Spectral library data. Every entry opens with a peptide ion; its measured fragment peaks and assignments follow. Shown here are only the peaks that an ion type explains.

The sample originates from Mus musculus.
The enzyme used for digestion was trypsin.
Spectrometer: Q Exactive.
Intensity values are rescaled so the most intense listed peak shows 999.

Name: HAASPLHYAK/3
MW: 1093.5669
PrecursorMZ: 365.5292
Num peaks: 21
110.072 999 H immonium
115.087 70 int. AA-CO
129.102 380 y1-H2O
130.086 240 y1-NH3
136.076 110 Y immonium
143.081 60 int. AA
147.113 350 y1
181.108 90 a2
201.124 50 y2-NH3
209.104 140 b2
259.639 80 y4(2+)
273.134 80 int. HY-CO
301.129 130 int. HY
349.159 120 b4-H2O
357.689 140 b7(2+)
367.172 330 b4
381.212 130 y3
408.222 40 y7(2+)
518.272 150 y4
577.310 160 b6
728.406 60 y6
Estimated probability: 99%

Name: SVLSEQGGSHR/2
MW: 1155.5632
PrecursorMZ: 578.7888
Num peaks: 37
102.055 20 E immonium
110.072 40 H immonium
159.113 969 a2
173.129 50 int. LS-CO
175.119 160 y1
183.112 20 int. LS-H2O
187.108 919 b2
189.088 20 int. SE-CO
201.124 100 int. LS
217.082 60 int. SE
258.108 10 int. EQ
300.192 170 b3
312.155 60 y6-H2O(2+)
321.161 20 y6(2+)
330.167 10 int. LSE
345.142 20 int. SEQ
369.215 20 b4-H2O
376.677 70 y7-H2O(2+)
385.682 20 y7(2+)
387.222 50 b4
399.210 40 y3
420.686 10 y8-NH3(2+)
429.195 180 y8(2+)
456.232 70 y4
476.735 80 y9-H2O(2+)
485.739 490 y9(2+)
498.255 40 b5-H2O
513.253 380 y5
569.786 60 prec-H2O(2+)
624.285 50 y6-NH3
641.311 400 y6
752.347 20 y7-H2O
770.354 300 y7
840.362 60 y8-NH3
857.386 999 y8
953.438 50 y9-NH3
970.468 579 y9
Estimated probability: 99%

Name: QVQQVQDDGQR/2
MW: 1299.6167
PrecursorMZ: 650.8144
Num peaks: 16
101.072 466 a1
200.140 599 a2
210.124 160 b2-H2O
228.136 120 b2
339.166 186 b3-NH3
356.196 133 b3
360.199 480 y3
467.224 240 b4-NH3
475.227 213 y4
528.249 186 y9-H2O(2+)
590.252 493 y5
641.813 999 prec-H2O(2+)
718.306 879 y6
817.369 679 y7
945.420 280 y8
1073.500 892 y9
Estimated probability: 99%

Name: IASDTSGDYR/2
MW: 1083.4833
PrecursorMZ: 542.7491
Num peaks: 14
136.076 300 Y immonium
157.134 769 a2
159.077 100 int. AS
175.119 30 y1
185.129 719 b2
338.182 549 y2
441.683 80 y8-H2O(2+)
510.229 50 y4
597.265 170 y5
698.310 340 y6
813.333 220 y7
900.369 999 y8
953.391 40 y9-H2O
971.408 480 y9
Estimated probability: 99%